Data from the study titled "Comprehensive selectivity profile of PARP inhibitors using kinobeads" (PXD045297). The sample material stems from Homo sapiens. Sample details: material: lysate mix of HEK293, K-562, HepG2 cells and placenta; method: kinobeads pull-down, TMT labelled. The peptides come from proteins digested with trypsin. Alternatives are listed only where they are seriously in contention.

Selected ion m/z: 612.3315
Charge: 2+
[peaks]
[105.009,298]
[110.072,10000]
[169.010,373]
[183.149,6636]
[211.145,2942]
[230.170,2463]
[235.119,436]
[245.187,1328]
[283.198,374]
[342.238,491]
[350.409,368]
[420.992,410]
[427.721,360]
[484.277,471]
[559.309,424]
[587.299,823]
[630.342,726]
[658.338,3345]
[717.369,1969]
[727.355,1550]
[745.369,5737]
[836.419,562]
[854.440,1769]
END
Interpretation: [+229.1629]-ENGGASHPLL, probability 99%
Mods: a TMT 6/10/11-plex tag on the N-terminus; Molecular formula: C50[13C]4H87N14[15N]O17; Theoretical neutral mass: 1222.6509 Da; Error: -2.0 ppm; Cleavages seen: 5 of 9; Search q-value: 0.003; From protein: Ephrin type-B receptor 4 (EPHB4, P54760); Position in protein: 890-899; Taxon: Homo sapiens; Measured neutral mass: 1222.648 Da; Order taken from the database: E1-G4
Fragment ions: y2 (245.187), y3 (342.238), b4 (587.299), b5 (658.338), b6 (745.369), b6-H2O (727.355), a4 (559.309), a5 (630.342), a6 (717.369), internal PL-CO (183.149), internal PL (211.145), internal HP (235.119), H immonium (110.072), tag ion (230.170)